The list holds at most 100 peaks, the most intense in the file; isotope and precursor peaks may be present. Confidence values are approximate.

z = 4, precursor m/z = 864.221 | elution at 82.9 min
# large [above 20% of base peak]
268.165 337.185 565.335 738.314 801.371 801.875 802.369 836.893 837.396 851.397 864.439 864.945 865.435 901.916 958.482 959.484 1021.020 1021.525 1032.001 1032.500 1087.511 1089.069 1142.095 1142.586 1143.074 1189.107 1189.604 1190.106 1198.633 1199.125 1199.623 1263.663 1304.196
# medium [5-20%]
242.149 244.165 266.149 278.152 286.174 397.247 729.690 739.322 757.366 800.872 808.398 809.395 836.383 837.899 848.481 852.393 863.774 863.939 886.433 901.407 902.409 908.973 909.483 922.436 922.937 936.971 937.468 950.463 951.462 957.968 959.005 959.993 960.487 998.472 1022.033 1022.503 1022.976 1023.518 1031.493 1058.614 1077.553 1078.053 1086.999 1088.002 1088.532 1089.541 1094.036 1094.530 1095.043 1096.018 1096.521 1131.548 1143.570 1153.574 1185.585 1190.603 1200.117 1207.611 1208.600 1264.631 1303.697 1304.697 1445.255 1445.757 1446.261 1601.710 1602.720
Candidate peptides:
  LEQLDHRKPSPAQAAETPALELPLPSVPAPAPL 90%
PTMs: none
Share of listed intensity explained: 24%
Order taken from the database: L1-T17, P18-A19, P23-L24, P25-V27, P28-A29, P30-L33
Ions assigned:
1142.095 → b21^2
1199.125 → b22^2 iso1
1198.633 → b22^2
1199.623 → b22^2 iso2
1021.020 → b19^2
1021.525 → b19^2 iso1
565.335 → y6
1304.196 → b24^2 iso1
1303.697 → b24^2
1022.033 → b19^2 iso2
397.247 → y4
936.971 → b17^2
1304.697 → b24^2 iso2
1200.117 → b22^2 iso3
1058.614 → y11
1077.553 → b20^2
848.481 → y9
1445.757 → b27^2 iso1
937.468 → b17^2 iso1
1445.255 → b27^2
1078.053 → b20^2 iso1
1446.261 → b27^2 iso2
Likely also present: NHSEGGGVIVNNTESILMSYDHVELTFNDMK [z=4] - y2 278.152, b8 738.314, b9 851.397, b10 950.463, y9 1096.521

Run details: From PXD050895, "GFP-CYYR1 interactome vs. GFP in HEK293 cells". Derived from Homo sapiens. Conditions of this sample: strain: HEK293; material: cell lysate; extract: GFP-Trap affinity pull-down. Proteolytic enzyme: trypsin. Instrument and fragmentation method: Q Exactive HF-X, HCD.